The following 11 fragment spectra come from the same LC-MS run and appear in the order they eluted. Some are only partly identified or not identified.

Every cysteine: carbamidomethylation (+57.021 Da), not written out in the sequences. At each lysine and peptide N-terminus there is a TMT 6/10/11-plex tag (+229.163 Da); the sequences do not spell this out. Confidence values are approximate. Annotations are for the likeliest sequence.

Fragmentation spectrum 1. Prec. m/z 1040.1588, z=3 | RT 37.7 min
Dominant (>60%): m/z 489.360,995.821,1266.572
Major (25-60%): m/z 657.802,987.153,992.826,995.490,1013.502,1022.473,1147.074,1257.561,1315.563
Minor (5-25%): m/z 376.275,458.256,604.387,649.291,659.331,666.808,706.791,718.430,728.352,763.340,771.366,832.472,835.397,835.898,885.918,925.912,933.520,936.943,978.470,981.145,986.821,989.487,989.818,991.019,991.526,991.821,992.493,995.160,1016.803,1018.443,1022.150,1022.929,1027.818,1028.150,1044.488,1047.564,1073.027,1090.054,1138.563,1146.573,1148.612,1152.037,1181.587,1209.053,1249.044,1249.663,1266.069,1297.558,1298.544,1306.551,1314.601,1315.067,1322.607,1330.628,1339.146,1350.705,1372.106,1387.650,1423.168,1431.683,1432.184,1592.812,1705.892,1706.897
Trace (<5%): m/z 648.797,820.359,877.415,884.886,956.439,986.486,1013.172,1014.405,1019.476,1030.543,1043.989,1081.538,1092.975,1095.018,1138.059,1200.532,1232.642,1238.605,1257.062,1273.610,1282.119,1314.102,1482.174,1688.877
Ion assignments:
376.275  y1
458.256  b2
489.360  y2
604.387  y3
657.802  b10-H3PO4++
659.331  b4
706.791  b10++
718.430  y4
728.352  b5-H3PO4
763.340  b11++
771.366  b12-H3PO4++
820.359  b12++
832.472  y5
835.397  b13-H3PO4++
835.898  b13-H3PO4++ isotope
885.918  b14-H3PO4++
933.520  y6
956.439  b7-H3PO4
1030.543  y7-NH3
1043.989  b17-H3PO4++
1044.488  b17-H3PO4++ isotope
1047.564  y7
1092.975  b17++
1138.059  y18-NH3++
1138.563  y18-NH3++ isotope
1146.573  y18++
1147.074  y18++ isotope
1148.612  y8
1200.532  b19++
1232.642  y9-NH3
1249.663  y9
1266.069  b21-H3PO4++
1266.572  b21-H3PO4++ isotope
1297.558  b9
1306.551  b21-NH3++
1314.601  b10-H3PO4
1315.067  b21++
1315.563  b21++ isotope
1322.607  b22-H3PO4++
1350.705  y10
1592.812  y12
1688.877  y13-NH3
1705.892  y13
1706.897  y13 isotope
First choice: NNSNS[Phospho]NNRSDINQTTTNTNNDLK with an M+1 precursor, probability 0.90; NNS[Phospho]NSNNRSDINQTTTNTNNDLK with an M+1 precursor, probability 0.10
From protein: Pre-mRNA polyadenylation factor Fip1 domain-containing protein (PF3D7_0933900, Q8I2H9)
Location: 215-237
Measured neutral mass: 3117.455 Da (M+1 peak)

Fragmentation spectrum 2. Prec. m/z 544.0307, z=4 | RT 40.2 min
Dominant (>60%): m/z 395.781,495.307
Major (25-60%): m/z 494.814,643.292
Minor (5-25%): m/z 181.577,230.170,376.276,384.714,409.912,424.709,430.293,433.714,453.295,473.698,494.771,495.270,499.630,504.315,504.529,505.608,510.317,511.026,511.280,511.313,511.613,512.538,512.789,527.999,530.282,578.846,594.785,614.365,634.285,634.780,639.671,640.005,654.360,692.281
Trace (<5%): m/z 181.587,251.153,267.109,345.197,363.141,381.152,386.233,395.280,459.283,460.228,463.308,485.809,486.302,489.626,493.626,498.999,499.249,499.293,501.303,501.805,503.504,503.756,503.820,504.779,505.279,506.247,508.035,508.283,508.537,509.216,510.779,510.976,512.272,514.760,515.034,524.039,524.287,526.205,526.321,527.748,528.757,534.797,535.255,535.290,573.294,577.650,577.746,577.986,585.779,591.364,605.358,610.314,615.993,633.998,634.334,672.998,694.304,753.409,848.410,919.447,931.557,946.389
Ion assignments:
230.170  whole tag
251.153  b2++
345.197  b1
376.276  y1
386.233  y6+++
395.781  y3++
409.912  y7+++
424.709  b5-H3PO4++
453.295  y4++
460.228  b6-H3PO4++
473.698  b5++
501.303  b2
501.805  y5-NH3++
509.216  b6++
510.317  y5++
528.757  b7-H3PO4++
577.746  b7++
578.846  y6++
585.779  b8-H3PO4++
610.314  y11+++
614.365  y7++
643.292  b9-H3PO4++
692.281  b9++
753.409  y9++
848.410  b5-H3PO4
919.447  b6-H3PO4
946.389  b5
First choice: DRS[Phospho]YDAHNN[Deamidated]GKK, probability 0.60
Measured neutral mass: 2172.094 Da

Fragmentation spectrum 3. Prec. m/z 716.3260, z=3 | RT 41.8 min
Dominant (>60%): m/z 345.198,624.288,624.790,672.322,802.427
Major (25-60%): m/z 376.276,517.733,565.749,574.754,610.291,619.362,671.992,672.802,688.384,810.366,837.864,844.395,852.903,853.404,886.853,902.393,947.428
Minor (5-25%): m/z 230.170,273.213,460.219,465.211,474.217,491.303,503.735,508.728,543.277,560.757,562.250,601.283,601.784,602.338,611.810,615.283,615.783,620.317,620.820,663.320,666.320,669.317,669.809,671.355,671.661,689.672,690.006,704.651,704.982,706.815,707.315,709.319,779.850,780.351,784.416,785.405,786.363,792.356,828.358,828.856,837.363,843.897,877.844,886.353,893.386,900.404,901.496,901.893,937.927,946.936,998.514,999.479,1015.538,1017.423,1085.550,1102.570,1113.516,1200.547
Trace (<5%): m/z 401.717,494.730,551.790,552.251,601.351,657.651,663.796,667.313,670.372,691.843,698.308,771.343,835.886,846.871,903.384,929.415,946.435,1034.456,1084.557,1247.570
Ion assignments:
230.170  whole tag
345.198  b1
376.276  y1
401.717  y5-H3PO4++
465.211  b6-H2O++
474.217  b6++
491.303  y2
508.728  b7-H2O++
517.733  b7++
551.790  y8-H3PO4++
562.250  b3
565.749  b8-H2O++
574.754  b8++
601.351  y3-H2O
602.338  y3-NH3
615.283  b9-H2O++
615.783  b9-H2O++ isotope
619.362  y3
620.317  y9-H3PO4++
620.820  y9-H3PO4++ isotope
624.288  b9++
624.790  b9++ isotope
672.802  b10-NH3++
688.384  y4-H3PO4
709.319  b4
779.850  b12-H3PO4++
780.351  b12-H3PO4++ isotope
786.363  y4
792.356  b5-H2O
802.427  y5-H3PO4
810.366  b5
837.363  b13-H3PO4++
837.864  b13-H3PO4++ isotope
852.903  y13-H3PO4++
853.404  y13-H3PO4++ isotope
877.844  b13-NH3++
886.353  b13++
886.853  b13++ isotope
893.386  y13-NH3++
900.404  y5
901.496  y6-H3PO4
901.893  y13++
902.393  y13++ isotope
929.415  b6-H2O
947.428  b6
999.479  y6
1015.538  y7-H3PO4
1017.423  b7-NH3
1034.456  b7
1102.570  y8-H3PO4
1113.516  y7
1200.547  y8
1247.570  b9
First choice: N[Deamidated]GCFTHSNVNS[Phospho]QDK, probability 0.90
From protein: Oxidation resistance protein 1 (PF3D7_0919800, Q8I2V5)
Location: 861-874
Measured neutral mass: 2145.956 Da

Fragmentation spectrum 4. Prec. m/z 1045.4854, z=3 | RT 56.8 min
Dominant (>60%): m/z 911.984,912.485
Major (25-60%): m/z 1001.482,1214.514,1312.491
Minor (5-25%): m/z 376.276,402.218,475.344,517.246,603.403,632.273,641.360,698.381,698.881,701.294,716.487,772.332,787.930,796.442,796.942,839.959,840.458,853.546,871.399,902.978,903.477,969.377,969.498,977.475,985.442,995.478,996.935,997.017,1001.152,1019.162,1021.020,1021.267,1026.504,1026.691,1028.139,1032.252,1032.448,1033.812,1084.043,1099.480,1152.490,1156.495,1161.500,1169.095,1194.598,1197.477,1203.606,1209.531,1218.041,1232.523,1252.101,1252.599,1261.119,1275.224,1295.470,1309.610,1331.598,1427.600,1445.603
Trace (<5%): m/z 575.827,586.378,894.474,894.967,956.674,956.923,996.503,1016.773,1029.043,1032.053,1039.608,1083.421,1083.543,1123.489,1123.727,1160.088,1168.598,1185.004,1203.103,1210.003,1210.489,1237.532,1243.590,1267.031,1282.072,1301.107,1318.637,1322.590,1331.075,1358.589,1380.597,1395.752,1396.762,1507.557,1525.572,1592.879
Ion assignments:
376.276  y1
402.218  b2
475.344  y2
517.246  b3
575.827  y8-NH3++
586.378  y3-NH3
603.403  y3
632.273  b4
641.360  y9++
698.381  y10++
698.881  y10++ isotope
701.294  b5-H3PO4
716.487  y4
772.332  b6-H3PO4
787.930  y12-NH3++
796.442  y12++
796.942  y12++ isotope
839.959  y13++
840.458  y13++ isotope
853.546  y5
871.399  b7-H3PO4
902.978  y15-H2O++
903.477  y15-NH3++
911.984  y15++
912.485  y15++ isotope
969.377  b7
969.498  y16++
985.442  b8-H3PO4
1039.608  y7
1083.421  b8
1083.543  y18++
1084.043  y18++ isotope
1099.480  b9-H3PO4
1160.088  y20-NH3++
1168.598  y20++
1169.095  y20++ isotope
1203.103  y21-H3PO4++
1203.606  y21-H3PO4++ isotope
1214.514  b10-H3PO4
1243.590  y21-NH3++
1252.101  y21++
1252.599  y21++ isotope
1295.470  b10-NH3
1309.610  y22++
1312.491  b10
1395.752  y10
1396.762  y10 isotope
1445.603  b13-H3PO4
1525.572  b13-H2O
First choice: GDDDS[Phospho]AVNNN[Deamidated]GSSPVNNQGEHIQVK, probability 0.90
From protein: Small ubiquitin-related modifier (PF3D7_0505800, Q8I444)
Location: 2-26
Measured neutral mass: 3133.434 Da

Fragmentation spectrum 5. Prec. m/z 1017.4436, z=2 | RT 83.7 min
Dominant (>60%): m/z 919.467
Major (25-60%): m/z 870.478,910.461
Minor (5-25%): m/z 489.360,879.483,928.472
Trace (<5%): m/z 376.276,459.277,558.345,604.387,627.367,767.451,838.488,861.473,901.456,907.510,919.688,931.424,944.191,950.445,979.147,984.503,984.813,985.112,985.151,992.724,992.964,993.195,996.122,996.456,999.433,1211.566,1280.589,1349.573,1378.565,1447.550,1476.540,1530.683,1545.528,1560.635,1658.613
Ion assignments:
376.276  y1
459.277  b2
489.360  y2
558.345  b3
604.387  y3
627.367  b4-H3PO4
767.451  y4
838.488  y5
907.510  y6-H3PO4
931.424  b6-H3PO4
1211.566  y8-H3PO4
1378.565  y9-H3PO4
1447.550  b10-H3PO4
1476.540  y9
1545.528  b10
1560.635  b11-H3PO4
1658.613  b11
First choice: TQVS[Phospho]S[Phospho]HS[Phospho]AYDLK, probability 0.90
From protein: Trophozoite stage antigen (PF3D7_0318700, Q9NDU5)
Location: 37-48
Measured neutral mass: 2032.873 Da

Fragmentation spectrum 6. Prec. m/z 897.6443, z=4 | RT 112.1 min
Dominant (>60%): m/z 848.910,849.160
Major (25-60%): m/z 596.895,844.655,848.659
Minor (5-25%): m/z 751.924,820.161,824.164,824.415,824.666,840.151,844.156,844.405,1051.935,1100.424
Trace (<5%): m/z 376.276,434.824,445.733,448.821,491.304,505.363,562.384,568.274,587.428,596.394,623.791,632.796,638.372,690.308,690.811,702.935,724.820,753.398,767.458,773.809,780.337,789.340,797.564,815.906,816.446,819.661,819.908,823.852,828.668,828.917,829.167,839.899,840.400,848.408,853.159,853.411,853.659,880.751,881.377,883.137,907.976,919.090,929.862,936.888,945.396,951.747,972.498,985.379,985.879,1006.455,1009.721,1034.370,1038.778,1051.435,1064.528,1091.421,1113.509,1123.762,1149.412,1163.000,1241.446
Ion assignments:
376.276  y1
445.733  y5++
448.821  b4++
491.304  y2
505.363  b5++
562.384  b6++
568.274  y7++
587.428  b1
596.895  b7-H3PO4++
623.791  y8-H2O++
632.796  y8++
638.372  y3
690.308  y9++
690.811  y9++ isotope
702.935  b9-H3PO4++
724.820  y10-H3PO4++
751.924  b9++
753.398  y4
767.458  b10-H3PO4++
773.809  y10++
789.340  y11-H3PO4++
797.564  b3
816.446  b10++
907.976  b12-H3PO4++
929.862  y13-H3PO4++
972.498  b13-H3PO4++
1009.721  b5
1034.370  y14-H2O++
1100.424  y16-H3PO4++
1113.509  b15-H3PO4++
1123.762  b6
1149.412  y16++
First choice: KPLVINS[Phospho]PDENS[Phospho]ES[Phospho]DEMNHDFDK, probability 0.99
From protein: Uncharacterized protein (PF3D7_0609700, C6KSU4)
Location: 520-542
Measured neutral mass: 3586.548 Da

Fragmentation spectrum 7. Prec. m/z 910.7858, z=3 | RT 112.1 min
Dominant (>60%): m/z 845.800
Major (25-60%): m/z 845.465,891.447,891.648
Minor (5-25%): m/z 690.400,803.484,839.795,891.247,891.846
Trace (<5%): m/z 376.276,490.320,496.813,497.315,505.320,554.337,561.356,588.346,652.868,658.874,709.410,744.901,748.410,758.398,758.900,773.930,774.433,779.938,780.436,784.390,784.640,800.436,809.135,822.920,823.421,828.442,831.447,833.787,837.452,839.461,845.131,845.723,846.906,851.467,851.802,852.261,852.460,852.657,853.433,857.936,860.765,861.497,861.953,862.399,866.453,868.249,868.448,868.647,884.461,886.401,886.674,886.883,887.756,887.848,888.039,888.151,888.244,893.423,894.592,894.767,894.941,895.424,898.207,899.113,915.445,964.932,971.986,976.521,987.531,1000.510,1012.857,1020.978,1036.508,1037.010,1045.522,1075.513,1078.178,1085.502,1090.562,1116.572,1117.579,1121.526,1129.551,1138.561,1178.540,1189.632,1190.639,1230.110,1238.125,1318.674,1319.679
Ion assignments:
376.276  y1
490.320  y2
496.813  b4++
497.315  b4++ isotope
561.356  y3
588.346  b6-H3PO4++
652.868  b7-H3PO4++
690.400  y4
709.410  b8-H3PO4++
758.398  b8++
758.900  b8++ isotope
773.930  b9-H3PO4++
774.433  b9-H3PO4++ isotope
803.484  y5
822.920  b9++
823.421  b9++ isotope
987.531  y7-H3PO4
1085.502  y7
1116.572  y8-H3PO4
1117.579  y8-H3PO4 isotope
First choice: IYKENS[Phospho]EIES[Phospho]DIEANK with an M+1 precursor, probability 0.90
From protein: Uncharacterized protein (PF3D7_1207000, Q8I5X5)
Location: 62-77
Measured neutral mass: 2729.336 Da (M+1 peak)

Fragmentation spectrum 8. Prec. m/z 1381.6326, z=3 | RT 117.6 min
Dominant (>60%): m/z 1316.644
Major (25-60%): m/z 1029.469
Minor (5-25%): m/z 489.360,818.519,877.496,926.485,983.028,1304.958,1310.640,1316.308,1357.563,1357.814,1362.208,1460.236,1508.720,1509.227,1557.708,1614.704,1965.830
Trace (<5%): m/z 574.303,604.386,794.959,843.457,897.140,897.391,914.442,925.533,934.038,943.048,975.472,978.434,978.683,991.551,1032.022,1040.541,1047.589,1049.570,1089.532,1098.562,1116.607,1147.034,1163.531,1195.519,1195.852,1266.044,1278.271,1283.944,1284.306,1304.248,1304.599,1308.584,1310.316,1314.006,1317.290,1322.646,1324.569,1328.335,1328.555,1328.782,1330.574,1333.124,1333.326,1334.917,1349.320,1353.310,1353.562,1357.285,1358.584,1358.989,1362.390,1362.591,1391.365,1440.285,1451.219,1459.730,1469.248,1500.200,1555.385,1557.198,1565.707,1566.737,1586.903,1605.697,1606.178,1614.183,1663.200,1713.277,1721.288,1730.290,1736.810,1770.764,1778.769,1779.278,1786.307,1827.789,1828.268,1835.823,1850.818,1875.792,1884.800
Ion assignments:
489.360  y2
574.303  b3
604.386  y3
818.519  y5
843.457  y10++
914.442  b6
926.485  y12-H3PO4++
975.472  y12++
983.028  y13-H3PO4++
1029.469  b7
1032.022  y13++
1040.541  y14-H3PO4++
1047.589  y7
1089.532  y14++
1116.607  y8-H3PO4
1147.034  y15++
1508.720  y22-H3PO4++
1509.227  y22-H3PO4++ isotope
1557.708  y22++
1614.183  b24-H3PO4++
1663.200  b24++
1721.288  b26-H3PO4++
1778.769  b27-H3PO4++
1779.278  b27-H3PO4++ isotope
1827.789  b27++
1850.818  b14
1875.792  b28-NH3++
1965.830  b15
First choice: SEQPNEN[Deamidated]GNENYMIDDLPS[Phospho]NKS[Phospho]NDTLDIK, probability 0.90
From protein: DNA replication licensing factor MCM3 (PF3D7_0527000, Q8I3J5)
Location: 860-888
Measured neutral mass: 4141.876 Da

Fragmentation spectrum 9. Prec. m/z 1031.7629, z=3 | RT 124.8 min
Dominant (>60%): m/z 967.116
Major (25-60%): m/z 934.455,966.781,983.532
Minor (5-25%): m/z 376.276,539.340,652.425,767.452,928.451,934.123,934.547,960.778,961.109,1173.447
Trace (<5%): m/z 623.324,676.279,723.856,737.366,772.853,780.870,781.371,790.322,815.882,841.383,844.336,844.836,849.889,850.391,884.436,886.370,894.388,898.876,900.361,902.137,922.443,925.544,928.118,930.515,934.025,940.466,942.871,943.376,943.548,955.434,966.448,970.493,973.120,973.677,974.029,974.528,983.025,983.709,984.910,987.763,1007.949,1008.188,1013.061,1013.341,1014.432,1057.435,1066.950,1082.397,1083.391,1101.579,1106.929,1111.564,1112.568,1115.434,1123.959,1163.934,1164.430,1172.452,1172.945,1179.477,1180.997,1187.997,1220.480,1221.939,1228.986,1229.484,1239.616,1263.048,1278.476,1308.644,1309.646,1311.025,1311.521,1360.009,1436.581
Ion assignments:
376.276  y1
539.340  y2
623.324  b3
652.425  y3
737.366  b4
767.452  y4
780.870  b11-H3PO4++
781.371  b11-H3PO4++ isotope
844.336  y11++
844.836  y11++ isotope
884.436  b5
930.515  y5
942.871  y13-H3PO4++
1082.397  b15++
1101.579  y7
1111.564  b7
1112.568  b7 isotope
1172.452  b17-H3PO4++
1172.945  b17-H3PO4++ isotope
1173.447  b17-H3PO4++ 2nd isotope
1228.986  b18-H3PO4++
1308.644  b9-H3PO4
First choice: TYENFNIS[Phospho]QHDS[Phospho]S[Phospho]GNYDIYK, probability 0.85
From protein: Uncharacterized protein (PF3D7_1457900, Q8IKQ1)
Location: 842-861
Measured neutral mass: 3092.267 Da

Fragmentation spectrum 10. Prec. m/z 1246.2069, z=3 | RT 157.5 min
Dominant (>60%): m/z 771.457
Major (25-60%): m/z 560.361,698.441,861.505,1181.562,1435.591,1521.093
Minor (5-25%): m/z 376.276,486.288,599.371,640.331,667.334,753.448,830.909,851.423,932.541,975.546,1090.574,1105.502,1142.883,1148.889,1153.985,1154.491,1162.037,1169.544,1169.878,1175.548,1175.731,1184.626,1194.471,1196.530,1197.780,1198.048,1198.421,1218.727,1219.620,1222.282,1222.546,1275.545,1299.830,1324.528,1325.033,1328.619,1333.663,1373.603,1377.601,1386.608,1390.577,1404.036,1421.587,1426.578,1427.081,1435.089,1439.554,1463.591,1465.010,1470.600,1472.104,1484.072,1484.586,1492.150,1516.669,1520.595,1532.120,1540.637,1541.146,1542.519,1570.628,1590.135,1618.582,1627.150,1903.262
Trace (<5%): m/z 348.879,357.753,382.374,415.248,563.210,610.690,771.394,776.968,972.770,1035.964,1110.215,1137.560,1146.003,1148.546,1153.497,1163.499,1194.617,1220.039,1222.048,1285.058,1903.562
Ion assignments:
376.276  y1
415.248  b2
486.288  b3
560.361  y3
599.371  b4
667.334  y10++
698.441  b5
753.448  y5-H2O
771.457  y5
830.909  y13++
861.505  b6
932.541  b7
975.546  y7
1090.574  y8
1219.620  y9
1333.663  y10
First choice: NAALVYAS[Phospho]NNGMS[Phospho]S[Phospho]NLNNVNEDGFPNPSK, probability 0.90
From protein: Niemann-Pick type C1-related protein (NCR1, Q8I266)
Location: 743-771
Measured neutral mass: 3735.599 Da

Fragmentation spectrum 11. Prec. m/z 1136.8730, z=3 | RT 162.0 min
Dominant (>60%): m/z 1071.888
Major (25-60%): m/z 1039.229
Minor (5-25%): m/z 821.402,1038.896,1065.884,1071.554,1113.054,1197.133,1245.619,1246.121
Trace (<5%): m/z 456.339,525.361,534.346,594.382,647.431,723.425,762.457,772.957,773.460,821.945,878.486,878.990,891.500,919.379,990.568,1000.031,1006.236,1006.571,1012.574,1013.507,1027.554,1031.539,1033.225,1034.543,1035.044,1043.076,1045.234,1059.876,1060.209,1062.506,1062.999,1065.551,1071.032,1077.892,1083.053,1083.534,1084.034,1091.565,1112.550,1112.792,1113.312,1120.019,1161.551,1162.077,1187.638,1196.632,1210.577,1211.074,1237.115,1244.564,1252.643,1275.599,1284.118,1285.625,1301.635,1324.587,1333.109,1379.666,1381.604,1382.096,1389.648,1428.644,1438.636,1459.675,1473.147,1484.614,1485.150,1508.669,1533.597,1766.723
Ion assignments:
456.339  b2
525.361  b3-H3PO4
534.346  y3
647.431  y4
762.457  y5
772.957  y10-H3PO4++
773.460  y10-H3PO4++ isotope
821.402  b5-H3PO4
821.945  y10++
878.486  y11++
878.990  y11++ isotope
891.500  y6
919.379  b5
990.568  y7
1000.031  y13++
1013.507  b13-H3PO4++
1031.539  b7-H3PO4
1034.543  y14-H3PO4++
1035.044  y14-H3PO4++ isotope
1062.506  b13++
1062.999  b13++ isotope
1083.534  y14++
1084.034  y14++ isotope
1091.565  y15-H3PO4++
1187.638  y9-H3PO4
1196.632  y17-H3PO4++
1197.133  y17-H3PO4++ isotope
1210.577  b16-H3PO4++
1211.074  b16-H3PO4++ isotope
1237.115  y17-NH3++
1245.619  y17++
1246.121  y17++ isotope
1285.625  y9
1301.635  y18-NH3++
1381.604  b18++
1382.096  b18++ isotope
1473.147  b20-NH3++
1508.669  b21-NH3++
1766.723  b12
First choice: LLS[Phospho]S[Phospho]EPINS[Phospho]NEIKNT[Phospho]VEDISAK, probability 0.98
From protein: Uncharacterized protein (PF3D7_0609700, C6KSU4)
Location: 1721-1742
Measured neutral mass: 3407.597 Da

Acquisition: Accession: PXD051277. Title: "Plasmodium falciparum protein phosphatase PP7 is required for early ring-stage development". The sample was obtained from Plasmodium falciparum 3D7. Enzyme: trypsin. Mass spectrometer: Orbitrap Eclipse. Fragmentation method: CID.